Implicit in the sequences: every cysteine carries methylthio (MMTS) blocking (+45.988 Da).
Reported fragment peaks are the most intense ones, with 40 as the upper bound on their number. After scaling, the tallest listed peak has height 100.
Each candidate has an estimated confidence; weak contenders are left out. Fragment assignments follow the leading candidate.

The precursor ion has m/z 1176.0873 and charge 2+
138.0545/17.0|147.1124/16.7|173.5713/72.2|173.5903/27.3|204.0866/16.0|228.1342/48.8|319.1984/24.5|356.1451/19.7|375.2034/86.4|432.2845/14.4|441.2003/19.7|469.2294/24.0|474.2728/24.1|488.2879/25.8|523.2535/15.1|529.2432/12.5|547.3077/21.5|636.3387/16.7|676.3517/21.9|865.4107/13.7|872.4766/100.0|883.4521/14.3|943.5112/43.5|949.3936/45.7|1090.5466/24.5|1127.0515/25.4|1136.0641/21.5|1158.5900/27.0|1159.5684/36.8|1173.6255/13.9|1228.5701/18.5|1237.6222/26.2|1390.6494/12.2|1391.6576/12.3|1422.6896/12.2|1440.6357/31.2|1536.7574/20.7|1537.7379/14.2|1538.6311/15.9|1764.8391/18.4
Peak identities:
147.1124  y_1
319.1984  y_3
432.2845  y_4
547.3077  y_5
676.3517  y_6
943.5112  y_9
1090.5466  y_10
1237.6222  y_11
1422.6896  y_13
1536.7574  y_15
1764.8391  y_17
228.1342  b_2
375.2034  b_3
488.2879  b_4
872.4766  b_8
1390.6494  b_13-H2O
1391.6576  b_13-NH3
441.2003  internal PVED
474.2728  internal NFLV
What it could be: {"INFLVNNGGGQFM[Oxidation]APVEDITAK": "99%"}
Explained intensity: 53%
Bonds covered: 15 of 21
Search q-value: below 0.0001
Species: Mus musculus
Precursor neutral mass: 2350.160 Da

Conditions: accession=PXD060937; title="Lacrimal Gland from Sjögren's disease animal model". Taxon: Mus musculus. Recorded for this sample: material: lacrimal gland; strain: BALB/c; health: healthy control; time: 38 weeks of age; extract: urea lysate, S-Trap tryptic digest. The proteins underwent trypsin digestion. Run on Orbitrap Fusion ETD, fragmented with HCD.